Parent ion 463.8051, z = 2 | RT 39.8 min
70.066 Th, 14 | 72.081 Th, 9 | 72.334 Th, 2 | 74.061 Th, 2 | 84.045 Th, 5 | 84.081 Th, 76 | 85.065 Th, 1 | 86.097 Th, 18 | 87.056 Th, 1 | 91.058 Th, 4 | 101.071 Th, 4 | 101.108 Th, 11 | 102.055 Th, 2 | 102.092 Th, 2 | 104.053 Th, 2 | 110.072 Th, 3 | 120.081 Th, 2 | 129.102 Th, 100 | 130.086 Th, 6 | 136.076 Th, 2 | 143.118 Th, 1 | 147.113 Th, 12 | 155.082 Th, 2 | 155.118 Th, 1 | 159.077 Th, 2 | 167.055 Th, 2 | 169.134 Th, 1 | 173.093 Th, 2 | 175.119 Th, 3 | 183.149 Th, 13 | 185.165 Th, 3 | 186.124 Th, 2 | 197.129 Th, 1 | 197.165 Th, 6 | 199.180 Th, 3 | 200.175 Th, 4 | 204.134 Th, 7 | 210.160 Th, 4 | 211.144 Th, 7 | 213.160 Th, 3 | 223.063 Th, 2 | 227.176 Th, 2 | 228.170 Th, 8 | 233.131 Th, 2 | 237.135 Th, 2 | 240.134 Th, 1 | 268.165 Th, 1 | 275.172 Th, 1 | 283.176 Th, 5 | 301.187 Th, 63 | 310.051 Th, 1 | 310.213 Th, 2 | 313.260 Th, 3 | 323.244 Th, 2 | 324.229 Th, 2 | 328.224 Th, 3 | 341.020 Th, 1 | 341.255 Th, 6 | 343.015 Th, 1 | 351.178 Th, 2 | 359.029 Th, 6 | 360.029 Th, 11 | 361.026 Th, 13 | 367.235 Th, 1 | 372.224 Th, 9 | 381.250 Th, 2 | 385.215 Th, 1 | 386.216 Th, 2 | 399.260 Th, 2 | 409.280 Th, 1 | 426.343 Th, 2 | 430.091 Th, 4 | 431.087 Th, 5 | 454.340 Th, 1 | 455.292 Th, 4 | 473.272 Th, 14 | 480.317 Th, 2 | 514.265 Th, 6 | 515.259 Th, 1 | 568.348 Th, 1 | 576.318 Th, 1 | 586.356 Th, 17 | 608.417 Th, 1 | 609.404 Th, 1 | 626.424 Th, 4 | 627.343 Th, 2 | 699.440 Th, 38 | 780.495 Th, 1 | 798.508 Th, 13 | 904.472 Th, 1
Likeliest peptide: KVIITAPGK
Estimated confidence: low
Runners-up: KVLITAPGK - low
Observed mass: 925.596 Da
Ion assignments (first sequence): 147.113: y1 | 204.134: y2 | 301.187: y3 | 372.224: y4 | 473.272: y5 | 586.356: y6 | 699.440: y7 | 798.508: y8 | 228.170: b2 | 341.255: b3 | 454.340: b4 | 626.424: b6 | 780.495: b8 | 129.102: y1-H2O | 130.086: y1-NH3 | 186.124: y2-H2O | 283.176: y3-H2O | 568.348: y6-H2O | 210.160: b2-H2O | 211.144: b2-NH3 | 323.244: b3-H2O | 324.229: b3-NH3 | 608.417: b6-H2O | 101.108: a1 | 200.175: a2 | 313.260: a3 | 426.343: a4 | 455.292: prec-NH3++ | 155.082: int(PG) | 173.093: int(TA) | 185.165: int(VI-CO) | 199.180: int(II-CO) | 213.160: int(VI) | 227.176: int(II) | 310.213: int(IIT-H2O) | 328.224: int(IIT) | 399.260: int(IITA) | 70.066: imm P | 72.081: imm V | 74.061: imm T | 84.081: imm K-NH3 | 86.097: imm L/I

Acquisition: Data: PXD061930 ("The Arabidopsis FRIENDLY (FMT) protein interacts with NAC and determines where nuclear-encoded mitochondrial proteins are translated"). The analysed material came from Arabidopsis thaliana. Sample details: material: seedlings; time: 8 days growth, 6 h biotin labelling; medium: liquid medium; extract: streptavidin-purified biotinylated proteins, on-bead trypsin digest. Protein digestion was performed with trypsin. What were the spectra measured on? Q Exactive Plus.